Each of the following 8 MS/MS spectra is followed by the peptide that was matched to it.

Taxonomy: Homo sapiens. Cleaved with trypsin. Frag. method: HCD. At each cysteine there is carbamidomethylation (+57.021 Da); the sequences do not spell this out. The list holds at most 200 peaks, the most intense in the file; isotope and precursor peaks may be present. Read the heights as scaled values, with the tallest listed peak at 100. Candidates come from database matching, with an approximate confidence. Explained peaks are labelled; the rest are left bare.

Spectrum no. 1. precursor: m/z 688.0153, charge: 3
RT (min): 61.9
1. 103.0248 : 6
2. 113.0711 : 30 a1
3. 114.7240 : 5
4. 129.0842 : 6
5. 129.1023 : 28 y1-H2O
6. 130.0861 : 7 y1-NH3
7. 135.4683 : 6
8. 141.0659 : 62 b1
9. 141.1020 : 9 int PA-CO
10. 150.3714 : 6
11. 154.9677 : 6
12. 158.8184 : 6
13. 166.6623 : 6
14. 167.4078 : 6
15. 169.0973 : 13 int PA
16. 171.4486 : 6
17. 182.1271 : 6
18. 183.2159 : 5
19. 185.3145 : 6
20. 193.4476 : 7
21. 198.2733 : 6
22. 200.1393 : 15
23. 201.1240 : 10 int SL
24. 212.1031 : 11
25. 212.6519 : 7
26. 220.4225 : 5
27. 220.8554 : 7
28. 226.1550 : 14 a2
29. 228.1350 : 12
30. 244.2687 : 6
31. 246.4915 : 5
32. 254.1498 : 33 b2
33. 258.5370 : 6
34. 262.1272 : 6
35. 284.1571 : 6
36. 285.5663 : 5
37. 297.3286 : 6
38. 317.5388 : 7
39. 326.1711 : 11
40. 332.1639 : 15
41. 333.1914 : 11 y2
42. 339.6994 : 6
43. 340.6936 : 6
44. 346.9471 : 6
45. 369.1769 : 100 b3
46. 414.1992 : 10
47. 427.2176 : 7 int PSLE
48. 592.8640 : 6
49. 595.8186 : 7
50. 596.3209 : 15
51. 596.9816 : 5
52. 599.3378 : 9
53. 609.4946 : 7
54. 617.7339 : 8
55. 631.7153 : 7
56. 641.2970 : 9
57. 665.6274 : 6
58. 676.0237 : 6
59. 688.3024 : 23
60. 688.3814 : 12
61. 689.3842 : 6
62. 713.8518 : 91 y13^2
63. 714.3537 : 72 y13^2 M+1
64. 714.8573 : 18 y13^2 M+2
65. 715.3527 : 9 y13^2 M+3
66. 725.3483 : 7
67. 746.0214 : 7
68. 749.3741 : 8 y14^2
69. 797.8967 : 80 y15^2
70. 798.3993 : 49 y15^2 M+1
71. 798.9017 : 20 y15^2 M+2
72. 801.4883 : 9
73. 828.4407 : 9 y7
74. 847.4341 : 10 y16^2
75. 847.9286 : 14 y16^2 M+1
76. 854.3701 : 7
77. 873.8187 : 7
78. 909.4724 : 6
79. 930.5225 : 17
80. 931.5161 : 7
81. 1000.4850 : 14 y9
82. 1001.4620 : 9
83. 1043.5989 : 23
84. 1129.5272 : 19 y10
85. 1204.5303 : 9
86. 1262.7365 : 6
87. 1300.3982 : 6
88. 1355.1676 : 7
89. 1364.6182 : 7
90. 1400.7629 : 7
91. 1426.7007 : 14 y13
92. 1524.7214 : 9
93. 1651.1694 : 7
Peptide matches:
* (carb)-PLDVPAPSLEGDLGSTHWK (99%)
Calculated monoisotopic mass: 2061.0167 Da | Backbone bonds with an ion: 10 of 18 | Species: Homo sapiens

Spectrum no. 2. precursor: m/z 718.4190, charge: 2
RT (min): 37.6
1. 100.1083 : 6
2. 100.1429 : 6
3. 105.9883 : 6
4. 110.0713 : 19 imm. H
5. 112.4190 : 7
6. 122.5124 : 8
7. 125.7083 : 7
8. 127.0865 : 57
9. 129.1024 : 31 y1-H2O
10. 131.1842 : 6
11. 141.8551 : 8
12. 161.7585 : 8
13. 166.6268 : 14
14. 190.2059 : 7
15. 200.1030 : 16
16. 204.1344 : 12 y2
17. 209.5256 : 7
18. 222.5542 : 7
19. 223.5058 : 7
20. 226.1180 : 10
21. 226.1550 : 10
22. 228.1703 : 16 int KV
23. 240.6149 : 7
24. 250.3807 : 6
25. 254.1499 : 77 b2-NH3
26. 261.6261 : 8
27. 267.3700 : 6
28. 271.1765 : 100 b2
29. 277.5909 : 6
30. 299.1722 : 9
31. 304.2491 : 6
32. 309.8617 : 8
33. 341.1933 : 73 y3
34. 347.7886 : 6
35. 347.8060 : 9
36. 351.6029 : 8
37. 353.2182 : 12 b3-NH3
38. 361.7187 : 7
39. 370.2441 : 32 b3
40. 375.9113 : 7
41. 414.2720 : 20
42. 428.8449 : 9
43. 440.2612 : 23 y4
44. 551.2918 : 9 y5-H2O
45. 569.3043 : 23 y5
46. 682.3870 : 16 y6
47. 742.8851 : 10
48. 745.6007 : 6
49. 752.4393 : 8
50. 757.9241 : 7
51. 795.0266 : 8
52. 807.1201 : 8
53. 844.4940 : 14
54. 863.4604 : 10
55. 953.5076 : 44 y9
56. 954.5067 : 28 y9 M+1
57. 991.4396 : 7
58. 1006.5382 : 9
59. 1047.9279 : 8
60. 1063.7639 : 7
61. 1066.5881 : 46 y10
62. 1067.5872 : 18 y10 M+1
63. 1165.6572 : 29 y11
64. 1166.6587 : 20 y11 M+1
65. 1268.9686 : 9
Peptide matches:
* (carb)-VKVLGDVIEVHGK (98%)
Calculated monoisotopic mass: 1434.8195 Da | Backbone bonds with an ion: 8 of 12 | Species: Homo sapiens

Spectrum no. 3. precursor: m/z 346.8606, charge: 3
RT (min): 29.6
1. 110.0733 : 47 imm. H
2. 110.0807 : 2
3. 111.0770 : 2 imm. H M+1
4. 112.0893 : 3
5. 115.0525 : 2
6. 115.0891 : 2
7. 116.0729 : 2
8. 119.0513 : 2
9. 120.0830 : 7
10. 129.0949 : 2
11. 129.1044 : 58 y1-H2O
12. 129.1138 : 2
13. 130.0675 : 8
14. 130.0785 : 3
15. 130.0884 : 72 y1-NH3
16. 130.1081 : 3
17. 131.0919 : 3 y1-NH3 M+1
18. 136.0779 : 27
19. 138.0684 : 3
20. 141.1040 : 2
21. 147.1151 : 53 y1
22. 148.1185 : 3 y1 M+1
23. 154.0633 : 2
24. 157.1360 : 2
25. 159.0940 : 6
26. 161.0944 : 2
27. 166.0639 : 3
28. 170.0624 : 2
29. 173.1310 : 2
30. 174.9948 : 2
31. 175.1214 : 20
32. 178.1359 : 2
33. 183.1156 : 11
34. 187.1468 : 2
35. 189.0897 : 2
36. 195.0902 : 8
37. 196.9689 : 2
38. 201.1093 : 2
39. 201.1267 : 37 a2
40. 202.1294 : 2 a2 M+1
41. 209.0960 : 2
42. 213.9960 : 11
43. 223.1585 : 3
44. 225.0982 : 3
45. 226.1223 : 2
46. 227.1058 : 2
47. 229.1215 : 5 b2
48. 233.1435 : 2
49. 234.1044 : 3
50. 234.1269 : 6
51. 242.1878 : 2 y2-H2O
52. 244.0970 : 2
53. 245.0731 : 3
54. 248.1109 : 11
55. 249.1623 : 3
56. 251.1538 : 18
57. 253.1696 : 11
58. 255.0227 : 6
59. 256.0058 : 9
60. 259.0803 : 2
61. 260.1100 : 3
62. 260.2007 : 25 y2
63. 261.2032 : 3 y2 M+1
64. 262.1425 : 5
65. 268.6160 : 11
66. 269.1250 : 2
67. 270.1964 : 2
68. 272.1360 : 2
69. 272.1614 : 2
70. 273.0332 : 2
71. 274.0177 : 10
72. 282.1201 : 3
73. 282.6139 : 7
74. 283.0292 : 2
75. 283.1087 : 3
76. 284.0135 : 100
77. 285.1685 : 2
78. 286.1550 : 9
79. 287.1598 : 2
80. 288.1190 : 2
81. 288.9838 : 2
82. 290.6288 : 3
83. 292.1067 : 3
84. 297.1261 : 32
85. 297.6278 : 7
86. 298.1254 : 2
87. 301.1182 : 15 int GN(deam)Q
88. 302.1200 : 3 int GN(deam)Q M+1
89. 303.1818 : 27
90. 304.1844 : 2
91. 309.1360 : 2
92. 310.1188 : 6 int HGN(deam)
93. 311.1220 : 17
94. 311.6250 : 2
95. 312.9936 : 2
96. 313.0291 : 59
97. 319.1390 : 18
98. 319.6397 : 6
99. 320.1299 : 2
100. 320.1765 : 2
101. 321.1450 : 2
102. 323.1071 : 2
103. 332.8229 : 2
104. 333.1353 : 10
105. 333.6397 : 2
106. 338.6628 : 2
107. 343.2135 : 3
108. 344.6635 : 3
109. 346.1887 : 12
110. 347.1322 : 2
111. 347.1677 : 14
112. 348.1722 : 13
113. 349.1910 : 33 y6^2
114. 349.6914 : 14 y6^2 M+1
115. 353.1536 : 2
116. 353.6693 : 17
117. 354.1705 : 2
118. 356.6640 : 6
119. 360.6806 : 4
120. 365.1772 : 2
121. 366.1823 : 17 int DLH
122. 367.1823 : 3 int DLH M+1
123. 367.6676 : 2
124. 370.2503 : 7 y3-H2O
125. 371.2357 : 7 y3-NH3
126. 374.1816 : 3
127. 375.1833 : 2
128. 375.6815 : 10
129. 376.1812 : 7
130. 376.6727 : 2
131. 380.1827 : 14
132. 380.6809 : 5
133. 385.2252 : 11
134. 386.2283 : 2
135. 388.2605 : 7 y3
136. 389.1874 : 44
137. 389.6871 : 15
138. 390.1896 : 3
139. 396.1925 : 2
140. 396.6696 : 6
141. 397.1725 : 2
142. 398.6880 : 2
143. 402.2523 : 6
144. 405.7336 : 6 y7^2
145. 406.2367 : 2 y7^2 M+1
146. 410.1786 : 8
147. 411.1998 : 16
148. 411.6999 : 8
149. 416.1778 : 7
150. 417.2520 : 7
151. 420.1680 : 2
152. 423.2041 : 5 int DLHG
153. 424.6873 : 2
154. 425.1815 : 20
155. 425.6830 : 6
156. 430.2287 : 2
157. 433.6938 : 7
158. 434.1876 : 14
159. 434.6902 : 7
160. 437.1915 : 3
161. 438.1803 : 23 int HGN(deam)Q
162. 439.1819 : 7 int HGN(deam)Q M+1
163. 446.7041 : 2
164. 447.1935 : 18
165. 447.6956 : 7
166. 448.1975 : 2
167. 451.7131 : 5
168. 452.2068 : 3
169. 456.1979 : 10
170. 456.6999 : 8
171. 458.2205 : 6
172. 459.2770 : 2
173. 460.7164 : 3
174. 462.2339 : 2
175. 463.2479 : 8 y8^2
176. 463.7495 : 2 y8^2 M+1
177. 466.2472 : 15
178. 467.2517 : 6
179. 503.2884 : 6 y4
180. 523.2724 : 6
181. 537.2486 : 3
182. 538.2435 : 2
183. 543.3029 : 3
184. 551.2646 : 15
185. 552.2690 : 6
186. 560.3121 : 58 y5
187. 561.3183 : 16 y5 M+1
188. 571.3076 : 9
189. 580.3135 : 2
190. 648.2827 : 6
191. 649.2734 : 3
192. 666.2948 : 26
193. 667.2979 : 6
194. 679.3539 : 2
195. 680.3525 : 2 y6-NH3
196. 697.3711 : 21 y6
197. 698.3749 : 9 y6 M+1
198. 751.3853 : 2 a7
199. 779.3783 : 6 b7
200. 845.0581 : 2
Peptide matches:
* LDLHGN(deam)QIK (99%)
Calculated monoisotopic mass: 1037.5506 Da | Backbone bonds with an ion: 8 of 8 | Species: Homo sapiens

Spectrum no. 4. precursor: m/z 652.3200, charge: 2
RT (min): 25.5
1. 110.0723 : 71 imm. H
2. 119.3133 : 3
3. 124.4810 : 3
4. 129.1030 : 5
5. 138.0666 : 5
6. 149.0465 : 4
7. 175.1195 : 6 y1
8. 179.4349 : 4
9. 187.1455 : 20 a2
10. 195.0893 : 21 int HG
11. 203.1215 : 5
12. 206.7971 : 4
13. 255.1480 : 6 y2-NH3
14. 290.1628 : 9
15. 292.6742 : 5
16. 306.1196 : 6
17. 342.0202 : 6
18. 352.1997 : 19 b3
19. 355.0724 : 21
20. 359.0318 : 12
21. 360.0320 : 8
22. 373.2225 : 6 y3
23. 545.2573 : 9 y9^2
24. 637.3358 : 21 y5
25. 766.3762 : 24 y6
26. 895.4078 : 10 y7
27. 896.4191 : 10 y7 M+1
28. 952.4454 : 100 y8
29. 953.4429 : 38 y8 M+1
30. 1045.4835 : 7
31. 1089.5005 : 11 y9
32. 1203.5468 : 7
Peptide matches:
* TLHGQ(deam)ETYTPR (99%)
Calculated monoisotopic mass: 1302.6204 Da | Backbone bonds with an ion: 7 of 10 | Species: Homo sapiens

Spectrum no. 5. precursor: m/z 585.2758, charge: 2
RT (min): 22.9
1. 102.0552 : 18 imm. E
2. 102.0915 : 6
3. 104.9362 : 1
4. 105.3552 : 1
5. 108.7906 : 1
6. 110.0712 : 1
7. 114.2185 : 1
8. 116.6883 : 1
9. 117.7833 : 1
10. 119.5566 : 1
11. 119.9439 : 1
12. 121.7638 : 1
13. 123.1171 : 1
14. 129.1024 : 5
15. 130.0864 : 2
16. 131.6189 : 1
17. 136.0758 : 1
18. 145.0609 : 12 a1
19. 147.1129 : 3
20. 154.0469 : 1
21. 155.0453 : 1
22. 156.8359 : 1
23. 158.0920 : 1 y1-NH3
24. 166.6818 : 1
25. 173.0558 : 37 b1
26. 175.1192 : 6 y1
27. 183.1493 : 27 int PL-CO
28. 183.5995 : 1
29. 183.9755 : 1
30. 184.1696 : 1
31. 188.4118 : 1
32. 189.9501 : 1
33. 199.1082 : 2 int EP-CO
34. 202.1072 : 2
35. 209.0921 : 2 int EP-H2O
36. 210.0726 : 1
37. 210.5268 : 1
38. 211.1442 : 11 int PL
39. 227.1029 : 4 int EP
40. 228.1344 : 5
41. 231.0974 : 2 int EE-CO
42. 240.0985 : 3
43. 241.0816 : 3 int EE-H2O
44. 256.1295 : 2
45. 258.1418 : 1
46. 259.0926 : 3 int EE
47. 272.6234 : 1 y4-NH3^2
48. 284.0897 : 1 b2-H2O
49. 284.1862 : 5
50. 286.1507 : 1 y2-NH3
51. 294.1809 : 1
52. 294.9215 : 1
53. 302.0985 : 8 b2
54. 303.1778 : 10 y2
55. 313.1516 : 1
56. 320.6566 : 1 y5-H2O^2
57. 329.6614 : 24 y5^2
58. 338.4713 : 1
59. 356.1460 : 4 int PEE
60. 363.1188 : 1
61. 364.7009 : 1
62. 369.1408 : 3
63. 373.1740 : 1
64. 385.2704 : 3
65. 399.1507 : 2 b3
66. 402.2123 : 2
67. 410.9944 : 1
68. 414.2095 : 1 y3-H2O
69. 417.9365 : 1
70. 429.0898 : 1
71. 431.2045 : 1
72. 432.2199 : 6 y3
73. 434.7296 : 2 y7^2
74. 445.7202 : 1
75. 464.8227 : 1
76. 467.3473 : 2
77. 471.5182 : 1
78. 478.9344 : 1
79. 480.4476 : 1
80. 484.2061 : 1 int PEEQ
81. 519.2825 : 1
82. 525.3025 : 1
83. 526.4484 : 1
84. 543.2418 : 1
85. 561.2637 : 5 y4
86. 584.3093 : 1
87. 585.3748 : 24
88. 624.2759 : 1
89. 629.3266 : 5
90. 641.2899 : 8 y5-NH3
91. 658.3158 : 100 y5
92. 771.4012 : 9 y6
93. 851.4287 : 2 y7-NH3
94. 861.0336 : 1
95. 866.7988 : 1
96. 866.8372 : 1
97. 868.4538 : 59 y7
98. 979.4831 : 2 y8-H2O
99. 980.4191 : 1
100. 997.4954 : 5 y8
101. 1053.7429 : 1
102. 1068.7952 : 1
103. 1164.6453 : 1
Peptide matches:
* (carb)-EEPLPEEQR (99%)
Calculated monoisotopic mass: 1168.5360 Da | Backbone bonds with an ion: 8 of 8 | Species: Homo sapiens

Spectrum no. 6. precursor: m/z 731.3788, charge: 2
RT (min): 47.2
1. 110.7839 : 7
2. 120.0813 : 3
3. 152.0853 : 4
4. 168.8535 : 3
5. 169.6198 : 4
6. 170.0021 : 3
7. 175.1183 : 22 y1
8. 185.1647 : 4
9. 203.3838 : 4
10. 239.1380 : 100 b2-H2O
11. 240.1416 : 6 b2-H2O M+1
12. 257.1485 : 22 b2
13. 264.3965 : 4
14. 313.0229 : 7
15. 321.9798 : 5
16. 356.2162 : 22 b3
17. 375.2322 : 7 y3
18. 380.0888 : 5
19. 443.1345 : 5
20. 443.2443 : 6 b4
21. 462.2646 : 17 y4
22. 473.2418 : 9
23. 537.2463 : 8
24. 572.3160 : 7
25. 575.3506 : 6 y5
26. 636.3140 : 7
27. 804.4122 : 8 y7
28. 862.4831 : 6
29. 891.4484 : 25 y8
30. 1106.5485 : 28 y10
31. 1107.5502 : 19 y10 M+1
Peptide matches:
* (ac)-TLVSQSNDLSSLR (99%)
Calculated monoisotopic mass: 1460.7471 Da | Backbone bonds with an ion: 9 of 12 | Species: Homo sapiens

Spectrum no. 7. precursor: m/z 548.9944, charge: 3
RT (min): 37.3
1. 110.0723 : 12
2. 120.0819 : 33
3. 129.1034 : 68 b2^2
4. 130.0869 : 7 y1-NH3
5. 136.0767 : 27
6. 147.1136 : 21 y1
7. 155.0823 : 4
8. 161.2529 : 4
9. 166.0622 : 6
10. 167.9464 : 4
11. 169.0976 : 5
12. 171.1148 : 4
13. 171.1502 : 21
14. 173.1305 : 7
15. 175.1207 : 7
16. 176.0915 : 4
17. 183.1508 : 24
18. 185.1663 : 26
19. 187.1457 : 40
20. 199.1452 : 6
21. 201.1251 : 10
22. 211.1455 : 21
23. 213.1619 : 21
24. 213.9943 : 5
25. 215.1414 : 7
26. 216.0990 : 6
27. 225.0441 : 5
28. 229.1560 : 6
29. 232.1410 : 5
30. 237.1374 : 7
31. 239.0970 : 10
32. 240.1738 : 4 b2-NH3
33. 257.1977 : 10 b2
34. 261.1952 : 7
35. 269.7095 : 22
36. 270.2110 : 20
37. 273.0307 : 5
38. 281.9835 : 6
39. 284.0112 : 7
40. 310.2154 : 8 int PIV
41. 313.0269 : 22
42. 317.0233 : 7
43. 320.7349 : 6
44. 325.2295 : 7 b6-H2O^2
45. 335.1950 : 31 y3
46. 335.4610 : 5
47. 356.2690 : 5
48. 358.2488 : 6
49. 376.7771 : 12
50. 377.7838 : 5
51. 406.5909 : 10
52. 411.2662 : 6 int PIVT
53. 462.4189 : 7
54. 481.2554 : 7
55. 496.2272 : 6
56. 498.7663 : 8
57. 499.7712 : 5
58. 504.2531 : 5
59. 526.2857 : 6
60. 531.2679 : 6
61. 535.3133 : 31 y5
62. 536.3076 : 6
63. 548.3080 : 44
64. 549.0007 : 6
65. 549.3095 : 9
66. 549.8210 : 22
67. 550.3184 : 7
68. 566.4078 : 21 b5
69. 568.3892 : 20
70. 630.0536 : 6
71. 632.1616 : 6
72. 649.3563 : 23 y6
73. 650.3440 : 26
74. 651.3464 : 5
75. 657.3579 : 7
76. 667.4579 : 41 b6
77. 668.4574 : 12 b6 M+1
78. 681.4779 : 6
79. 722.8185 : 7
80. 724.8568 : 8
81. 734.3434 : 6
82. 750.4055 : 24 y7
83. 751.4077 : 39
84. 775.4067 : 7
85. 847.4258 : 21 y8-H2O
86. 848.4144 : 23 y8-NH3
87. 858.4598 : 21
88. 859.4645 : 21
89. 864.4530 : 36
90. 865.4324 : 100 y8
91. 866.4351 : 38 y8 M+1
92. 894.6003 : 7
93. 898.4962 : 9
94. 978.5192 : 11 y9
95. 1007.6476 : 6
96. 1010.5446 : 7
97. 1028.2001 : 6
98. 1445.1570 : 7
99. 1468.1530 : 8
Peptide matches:
* KKPIVTIN(deam)TNSISTK (90%)
* KKPIVTINTN(deam)SISTK (5%)
Calculated monoisotopic mass: 1643.9458 Da | Backbone bonds with an ion: 9 of 14 | Species: Homo sapiens

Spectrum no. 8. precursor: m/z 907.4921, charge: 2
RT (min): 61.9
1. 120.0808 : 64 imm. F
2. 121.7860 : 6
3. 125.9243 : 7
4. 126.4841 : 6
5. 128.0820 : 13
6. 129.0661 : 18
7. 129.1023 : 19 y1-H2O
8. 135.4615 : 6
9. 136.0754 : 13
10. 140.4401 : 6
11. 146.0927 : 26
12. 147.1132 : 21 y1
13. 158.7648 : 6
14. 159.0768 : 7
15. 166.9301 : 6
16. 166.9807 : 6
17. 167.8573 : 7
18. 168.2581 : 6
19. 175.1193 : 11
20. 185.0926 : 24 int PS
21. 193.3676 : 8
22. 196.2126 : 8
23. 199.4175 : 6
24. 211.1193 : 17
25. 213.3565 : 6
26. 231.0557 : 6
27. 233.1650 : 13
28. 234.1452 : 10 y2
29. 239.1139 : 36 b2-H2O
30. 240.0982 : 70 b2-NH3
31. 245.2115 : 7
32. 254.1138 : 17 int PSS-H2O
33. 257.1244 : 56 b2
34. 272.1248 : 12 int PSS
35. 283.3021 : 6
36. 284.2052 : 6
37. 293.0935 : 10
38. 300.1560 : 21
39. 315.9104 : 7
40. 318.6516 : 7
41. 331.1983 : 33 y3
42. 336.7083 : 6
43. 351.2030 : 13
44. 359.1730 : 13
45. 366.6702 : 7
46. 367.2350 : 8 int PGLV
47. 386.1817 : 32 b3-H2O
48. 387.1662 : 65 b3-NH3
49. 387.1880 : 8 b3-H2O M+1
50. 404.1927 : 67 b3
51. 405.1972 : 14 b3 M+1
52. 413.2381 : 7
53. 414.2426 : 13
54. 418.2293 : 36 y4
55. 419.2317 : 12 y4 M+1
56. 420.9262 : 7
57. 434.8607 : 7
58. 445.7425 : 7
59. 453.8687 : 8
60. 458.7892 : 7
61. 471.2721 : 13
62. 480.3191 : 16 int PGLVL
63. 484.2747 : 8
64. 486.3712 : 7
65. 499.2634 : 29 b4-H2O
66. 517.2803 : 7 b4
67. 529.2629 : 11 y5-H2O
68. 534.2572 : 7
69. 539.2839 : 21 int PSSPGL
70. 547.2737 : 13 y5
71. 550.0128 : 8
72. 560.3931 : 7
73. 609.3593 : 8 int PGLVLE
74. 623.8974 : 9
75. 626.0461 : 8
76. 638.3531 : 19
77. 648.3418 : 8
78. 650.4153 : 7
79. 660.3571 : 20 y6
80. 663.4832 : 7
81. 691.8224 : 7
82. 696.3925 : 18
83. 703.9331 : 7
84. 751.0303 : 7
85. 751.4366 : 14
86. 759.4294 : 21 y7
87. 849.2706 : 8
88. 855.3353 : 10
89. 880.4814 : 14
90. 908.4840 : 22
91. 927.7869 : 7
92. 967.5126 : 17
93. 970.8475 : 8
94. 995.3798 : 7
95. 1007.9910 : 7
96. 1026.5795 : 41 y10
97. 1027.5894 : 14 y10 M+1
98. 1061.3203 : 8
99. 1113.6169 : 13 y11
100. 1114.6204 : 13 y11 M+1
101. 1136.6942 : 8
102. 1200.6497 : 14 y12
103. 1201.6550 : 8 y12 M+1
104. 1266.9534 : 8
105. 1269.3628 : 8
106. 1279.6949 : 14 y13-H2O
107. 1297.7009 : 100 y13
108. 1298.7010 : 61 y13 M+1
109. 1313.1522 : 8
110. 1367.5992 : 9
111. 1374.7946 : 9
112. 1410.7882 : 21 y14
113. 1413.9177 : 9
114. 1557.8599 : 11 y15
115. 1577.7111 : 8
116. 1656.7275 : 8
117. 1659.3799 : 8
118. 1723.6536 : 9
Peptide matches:
* QQFLPSSPGLVLESPSK (99%)
Calculated monoisotopic mass: 1812.9622 Da | Backbone bonds with an ion: 13 of 16 | Species: Homo sapiens